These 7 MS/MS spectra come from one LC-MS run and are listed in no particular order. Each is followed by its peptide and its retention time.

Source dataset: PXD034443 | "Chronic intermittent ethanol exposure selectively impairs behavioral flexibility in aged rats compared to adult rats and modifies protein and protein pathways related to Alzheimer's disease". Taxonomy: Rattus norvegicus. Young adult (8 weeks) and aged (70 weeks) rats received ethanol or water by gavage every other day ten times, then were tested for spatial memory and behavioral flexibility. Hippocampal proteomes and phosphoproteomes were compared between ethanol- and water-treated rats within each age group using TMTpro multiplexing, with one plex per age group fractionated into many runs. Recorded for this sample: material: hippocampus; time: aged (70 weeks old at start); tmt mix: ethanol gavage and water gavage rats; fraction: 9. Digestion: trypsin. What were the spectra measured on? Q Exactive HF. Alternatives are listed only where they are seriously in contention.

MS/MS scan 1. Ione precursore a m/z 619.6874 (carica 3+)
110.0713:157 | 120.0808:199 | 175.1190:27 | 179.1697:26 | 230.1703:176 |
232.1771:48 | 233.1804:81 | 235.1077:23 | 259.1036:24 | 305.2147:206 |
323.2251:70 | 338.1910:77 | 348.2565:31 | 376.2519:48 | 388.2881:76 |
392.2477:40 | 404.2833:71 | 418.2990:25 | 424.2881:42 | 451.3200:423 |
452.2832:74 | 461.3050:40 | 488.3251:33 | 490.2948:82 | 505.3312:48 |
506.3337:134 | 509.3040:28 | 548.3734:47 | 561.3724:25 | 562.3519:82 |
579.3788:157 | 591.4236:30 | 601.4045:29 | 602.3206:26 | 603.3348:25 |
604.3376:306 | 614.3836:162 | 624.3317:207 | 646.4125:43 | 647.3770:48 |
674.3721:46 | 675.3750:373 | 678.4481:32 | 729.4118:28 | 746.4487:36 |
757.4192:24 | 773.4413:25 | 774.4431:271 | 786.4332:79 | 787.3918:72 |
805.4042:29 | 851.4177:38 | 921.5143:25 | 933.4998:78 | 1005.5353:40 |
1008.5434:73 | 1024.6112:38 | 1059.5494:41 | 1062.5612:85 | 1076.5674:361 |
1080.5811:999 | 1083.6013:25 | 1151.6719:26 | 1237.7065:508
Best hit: (+304.21)-ANNAVFSGNVQK(+304.21) [near certain, 99%]
Explained peaks: 451.3200 = y1, 579.3788 = y2, 678.4481 = y3, 376.2519 = b1, 490.2948 = b2, 604.3376 = b3, 675.3750 = b4, 774.4431 = b5, 921.5143 = b6, 1008.5434 = b7, 561.3724 = y2-H2O, 562.3519 = y2-NH3, 757.4192 = b5-NH3, 348.2565 = a1, 647.3770 = a4, 746.4487 = a5, 259.1036 = int(SGN), 120.0808 = F immonium, 305.2147 = intact tag
tR = 50.2 min

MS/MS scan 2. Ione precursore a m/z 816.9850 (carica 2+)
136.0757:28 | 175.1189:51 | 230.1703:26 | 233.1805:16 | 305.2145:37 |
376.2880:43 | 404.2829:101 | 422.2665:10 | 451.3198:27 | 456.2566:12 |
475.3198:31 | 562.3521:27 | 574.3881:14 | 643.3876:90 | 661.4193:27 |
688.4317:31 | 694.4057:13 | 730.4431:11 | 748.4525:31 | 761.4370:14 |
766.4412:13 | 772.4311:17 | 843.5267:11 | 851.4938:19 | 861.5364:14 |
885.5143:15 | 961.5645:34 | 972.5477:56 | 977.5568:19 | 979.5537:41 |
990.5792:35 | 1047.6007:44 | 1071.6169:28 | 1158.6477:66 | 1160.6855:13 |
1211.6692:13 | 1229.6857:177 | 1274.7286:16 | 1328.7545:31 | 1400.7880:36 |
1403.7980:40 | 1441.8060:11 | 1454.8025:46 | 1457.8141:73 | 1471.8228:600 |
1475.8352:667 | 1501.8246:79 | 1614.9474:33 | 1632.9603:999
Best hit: (+304.21)-VASVSLEGLNLAR [near certain, 99%]
Explained peaks: 175.1189 = y1, 643.3876 = y6, 772.4311 = y7, 885.5143 = y8, 972.5477 = y9, 1071.6169 = y10, 1158.6477 = y11, 1229.6857 = y12, 404.2829 = b1, 475.3198 = b2, 562.3521 = b3, 661.4193 = b4, 748.4525 = b5, 861.5364 = b6, 990.5792 = b7, 1047.6007 = b8, 1160.6855 = b9, 1274.7286 = b10, 456.2566 = y4-NH3, 1211.6692 = y12-H2O, 730.4431 = b5-H2O, 843.5267 = b6-H2O, 376.2880 = a1, 1632.9603 = precursor, 305.2145 = intact tag
tR = 78.9 min

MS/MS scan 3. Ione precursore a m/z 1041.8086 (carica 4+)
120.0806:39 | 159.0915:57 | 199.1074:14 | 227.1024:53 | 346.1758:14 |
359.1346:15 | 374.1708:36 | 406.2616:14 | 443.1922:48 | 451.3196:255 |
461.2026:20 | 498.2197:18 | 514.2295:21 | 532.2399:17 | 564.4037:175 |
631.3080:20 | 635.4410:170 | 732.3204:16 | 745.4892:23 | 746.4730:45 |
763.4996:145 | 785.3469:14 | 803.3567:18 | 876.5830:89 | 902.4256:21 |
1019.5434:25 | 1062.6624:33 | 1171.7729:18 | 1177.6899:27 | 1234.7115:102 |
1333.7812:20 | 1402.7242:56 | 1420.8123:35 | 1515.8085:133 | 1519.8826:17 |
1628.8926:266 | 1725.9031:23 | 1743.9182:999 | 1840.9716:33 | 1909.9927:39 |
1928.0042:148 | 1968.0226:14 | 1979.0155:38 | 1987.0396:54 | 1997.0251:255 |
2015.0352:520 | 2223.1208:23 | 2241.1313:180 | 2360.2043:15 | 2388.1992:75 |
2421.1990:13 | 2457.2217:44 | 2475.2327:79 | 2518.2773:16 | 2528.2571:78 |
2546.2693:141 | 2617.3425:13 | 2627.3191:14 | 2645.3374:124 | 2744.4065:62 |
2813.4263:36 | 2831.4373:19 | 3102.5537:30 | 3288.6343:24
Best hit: (+304.21)-TGPESSRPNTALLDPSSPEFSAVVSVGDWLQAIK(+304.21) [near certain, 99%]
Explained peaks: 451.3196 = y1, 564.4037 = y2, 635.4410 = y3, 763.4996 = y4, 876.5830 = y5, 1062.6624 = y6, 1177.6899 = y7, 1234.7115 = y8, 1333.7812 = y9, 1420.8123 = y10, 1519.8826 = y11, 406.2616 = b1, 1019.5434 = b7, 1402.7242 = b11, 1515.8085 = b12, 1628.8926 = b13, 1743.9182 = b14, 1840.9716 = b15, 1928.0042 = b16, 2015.0352 = b17, 2241.1313 = b19, 2388.1992 = b20, 2475.2327 = b21, 2546.2693 = b22, 2645.3374 = b23, 2744.4065 = b24, 2831.4373 = b25, 3102.5537 = b28, 3288.6343 = b29, 745.4892 = y4-H2O, 746.4730 = y4-NH3, 1725.9031 = b14-H2O, 1909.9927 = b16-H2O, 1997.0251 = b17-H2O, 2223.1208 = b19-H2O, 2457.2217 = b21-H2O, 2528.2571 = b22-H2O, 2627.3191 = b23-H2O, 2813.4263 = b25-H2O, 1987.0396 = a17, 2360.2043 = a20, 2518.2773 = a22, 2617.3425 = a23, 199.1074 = int(PE-CO), 227.1024 = int(PE), 359.1346 = int(GDW), 374.1708 = int(PEF), 461.2026 = int(SPEF), 498.2197 = int(PSSPE), 532.2399 = int(PEFSA), 631.3080 = int(PEFSAV), 120.0806 = F immonium, 159.0915 = W immonium
tR = 102.4 min

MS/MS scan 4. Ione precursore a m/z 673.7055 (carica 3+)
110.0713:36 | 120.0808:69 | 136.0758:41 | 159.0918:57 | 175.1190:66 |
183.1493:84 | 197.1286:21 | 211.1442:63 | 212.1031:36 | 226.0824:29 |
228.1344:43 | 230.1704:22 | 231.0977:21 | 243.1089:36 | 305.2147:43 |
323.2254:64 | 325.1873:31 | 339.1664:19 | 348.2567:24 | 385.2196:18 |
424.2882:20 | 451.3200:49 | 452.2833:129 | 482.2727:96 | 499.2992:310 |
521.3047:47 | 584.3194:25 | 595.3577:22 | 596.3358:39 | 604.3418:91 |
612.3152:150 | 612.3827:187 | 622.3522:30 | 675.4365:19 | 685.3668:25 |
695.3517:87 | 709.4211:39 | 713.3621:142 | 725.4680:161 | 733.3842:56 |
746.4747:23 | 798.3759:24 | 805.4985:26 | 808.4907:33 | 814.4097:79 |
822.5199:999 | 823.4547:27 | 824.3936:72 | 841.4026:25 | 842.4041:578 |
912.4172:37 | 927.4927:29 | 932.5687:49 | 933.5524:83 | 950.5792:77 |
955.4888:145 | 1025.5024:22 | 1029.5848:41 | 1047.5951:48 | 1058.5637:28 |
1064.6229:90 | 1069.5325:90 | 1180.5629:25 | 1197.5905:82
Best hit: (+304.21)-FC(+57.02)TELNQPILPNIR [near certain, 99%]
Explained peaks: 175.1190 = y1, 499.2992 = y4, 612.3827 = y5, 725.4680 = y6, 822.5199 = y7, 950.5792 = y8, 1064.6229 = y9, 452.2833 = b1, 612.3152 = b2, 713.3621 = b3, 842.4041 = b4, 955.4888 = b5, 1069.5325 = b6, 1197.5905 = b7, 385.2196 = y3-NH3, 482.2727 = y4-NH3, 595.3577 = y5-NH3, 805.4985 = y7-NH3, 933.5524 = y8-NH3, 1047.5951 = y9-NH3, 695.3517 = b3-H2O, 824.3936 = b4-H2O, 1180.5629 = b7-NH3, 424.2882 = a1, 584.3194 = a2, 685.3668 = a3, 814.4097 = a4, 927.4927 = a5, 183.1493 = int(PI-CO), 211.1442 = int(PI), 212.1031 = int(PN), 228.1344 = int(LN), 231.0977 = int(TE), 243.1089 = int(NQ), 325.1873 = int(LPN), 120.0808 = F immonium, 305.2147 = intact tag
tR = 84.4 min

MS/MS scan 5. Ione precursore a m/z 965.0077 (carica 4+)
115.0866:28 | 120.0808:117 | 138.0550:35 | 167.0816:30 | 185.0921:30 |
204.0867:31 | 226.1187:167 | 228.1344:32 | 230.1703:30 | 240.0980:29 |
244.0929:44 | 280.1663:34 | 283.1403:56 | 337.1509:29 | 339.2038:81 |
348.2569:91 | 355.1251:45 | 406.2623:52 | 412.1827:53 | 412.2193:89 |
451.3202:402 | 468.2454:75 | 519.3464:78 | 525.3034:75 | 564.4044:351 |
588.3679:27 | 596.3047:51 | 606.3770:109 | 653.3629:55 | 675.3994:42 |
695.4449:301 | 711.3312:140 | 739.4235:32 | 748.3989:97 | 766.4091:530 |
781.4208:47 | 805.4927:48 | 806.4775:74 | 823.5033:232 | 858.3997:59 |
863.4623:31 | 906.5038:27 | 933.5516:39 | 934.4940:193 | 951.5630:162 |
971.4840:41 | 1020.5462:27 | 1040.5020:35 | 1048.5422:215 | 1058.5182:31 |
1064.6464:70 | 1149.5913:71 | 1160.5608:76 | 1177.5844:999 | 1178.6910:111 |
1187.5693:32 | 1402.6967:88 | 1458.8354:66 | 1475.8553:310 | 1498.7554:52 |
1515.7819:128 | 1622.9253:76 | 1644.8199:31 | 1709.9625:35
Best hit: (+304.21)-TLSC(+57.02)PANEPQIEQDFISFPSINLQQMLK(+304.21) [near certain, 99%]
Explained peaks: 451.3202 = y1, 564.4044 = y2, 695.4449 = y3, 823.5033 = y4, 951.5630 = y5, 1064.6464 = y6, 1178.6910 = y7, 1475.8553 = y10, 1622.9253 = y11, 1709.9625 = y12, 406.2623 = b1, 519.3464 = b2, 606.3770 = b3, 766.4091 = b4, 863.4623 = b5, 934.4940 = b6, 1048.5422 = b7, 1177.5844 = b8, 1402.6967 = b10, 1515.7819 = b11, 1644.8199 = b12, 805.4927 = y4-H2O, 806.4775 = y4-NH3, 1458.8354 = y10-NH3, 588.3679 = b3-H2O, 748.3989 = b4-H2O, 1160.5608 = b8-NH3, 1498.7554 = b11-NH3, 906.5038 = a6, 1020.5462 = a7, 1149.5913 = a8, 167.0816 = int(PS-H2O), 185.0921 = int(PS), 226.1187 = int(PQ), 228.1344 = int(IN), 244.0929 = int(NE), 283.1403 = int(PAN), 339.2038 = int(PQI), 412.1827 = int(PANE), 412.2193 = int(PSIN), 468.2454 = int(EPQI), 525.3034 = int(PSINL), 596.3047 = int(PQIEQ), 653.3629 = int(PSINLQ), 711.3312 = int(PQIEQD), 120.0808 = F immonium
tR = 104.0 min

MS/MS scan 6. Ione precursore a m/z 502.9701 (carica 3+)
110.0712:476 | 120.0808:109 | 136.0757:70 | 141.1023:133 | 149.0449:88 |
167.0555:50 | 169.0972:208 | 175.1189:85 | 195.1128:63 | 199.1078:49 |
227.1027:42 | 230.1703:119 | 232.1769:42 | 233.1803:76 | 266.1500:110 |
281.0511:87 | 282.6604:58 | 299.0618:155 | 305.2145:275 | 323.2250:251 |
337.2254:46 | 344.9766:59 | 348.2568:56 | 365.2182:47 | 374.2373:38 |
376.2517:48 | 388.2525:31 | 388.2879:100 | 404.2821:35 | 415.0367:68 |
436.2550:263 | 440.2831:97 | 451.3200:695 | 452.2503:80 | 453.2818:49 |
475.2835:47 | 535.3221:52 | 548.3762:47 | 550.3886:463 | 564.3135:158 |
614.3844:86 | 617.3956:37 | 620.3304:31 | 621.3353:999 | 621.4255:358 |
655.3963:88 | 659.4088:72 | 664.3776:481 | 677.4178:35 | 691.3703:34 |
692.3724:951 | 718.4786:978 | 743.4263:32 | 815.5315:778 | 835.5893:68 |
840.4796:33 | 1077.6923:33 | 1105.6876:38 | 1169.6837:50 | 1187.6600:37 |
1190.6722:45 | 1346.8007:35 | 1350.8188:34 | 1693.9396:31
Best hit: (+304.21)-MQGAPPAVK(+304.21) [near certain, 99%]
Explained peaks: 451.3200 = y1, 550.3886 = y2, 621.4255 = y3, 718.4786 = y4, 815.5315 = y5, 436.2550 = b1, 564.3135 = b2, 621.3353 = b3, 692.3724 = b4, 664.3776 = a4, 141.1023 = int(AP-CO), 169.0972 = int(AP), 195.1128 = int(PP), 266.1500 = int(APP), 365.2182 = int(PPAV), 305.2145 = intact tag
tR = 46.6 min

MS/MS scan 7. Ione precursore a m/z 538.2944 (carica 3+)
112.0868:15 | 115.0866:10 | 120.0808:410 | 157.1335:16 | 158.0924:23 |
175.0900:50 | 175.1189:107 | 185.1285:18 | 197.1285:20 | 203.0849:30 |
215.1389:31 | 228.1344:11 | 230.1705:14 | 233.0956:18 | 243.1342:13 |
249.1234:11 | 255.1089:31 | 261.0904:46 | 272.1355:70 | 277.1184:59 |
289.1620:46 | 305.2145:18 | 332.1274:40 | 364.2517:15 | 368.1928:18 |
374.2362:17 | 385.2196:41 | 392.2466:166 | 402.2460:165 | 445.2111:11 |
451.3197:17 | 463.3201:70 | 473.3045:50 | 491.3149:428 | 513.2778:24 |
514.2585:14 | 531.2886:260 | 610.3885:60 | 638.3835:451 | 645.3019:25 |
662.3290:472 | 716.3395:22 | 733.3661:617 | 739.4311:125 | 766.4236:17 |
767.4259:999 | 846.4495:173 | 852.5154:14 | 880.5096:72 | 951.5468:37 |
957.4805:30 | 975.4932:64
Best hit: (+304.21)-SVFEIAMELNR [near certain, 99%]
Explained peaks: 175.1189 = y1, 289.1620 = y2, 402.2460 = y3, 531.2886 = y4, 662.3290 = y5, 733.3661 = y6, 846.4495 = y7, 975.4932 = y8, 392.2466 = b1, 491.3149 = b2, 638.3835 = b3, 767.4259 = b4, 880.5096 = b5, 951.5468 = b6, 158.0924 = y1-NH3, 272.1355 = y2-NH3, 385.2196 = y3-NH3, 513.2778 = y4-H2O, 514.2585 = y4-NH3, 645.3019 = y5-NH3, 716.3395 = y6-NH3, 957.4805 = y8-H2O, 473.3045 = b2-H2O, 364.2517 = a1, 463.3201 = a2, 610.3885 = a3, 739.4311 = a4, 852.5154 = a5, 157.1335 = int(IA-CO), 175.0900 = int(AM-CO), 185.1285 = int(IA), 203.0849 = int(AM), 215.1389 = int(EI-CO), 228.1344 = int(LN), 233.0956 = int(ME-CO), 243.1342 = int(EI), 249.1234 = int(FE-CO), 261.0904 = int(ME), 277.1184 = int(FE), 332.1274 = int(AME), 445.2111 = int(EIAM), 112.0868 = R-NH3 immonium, 120.0808 = F immonium, 305.2145 = intact tag
tR = 90.0 min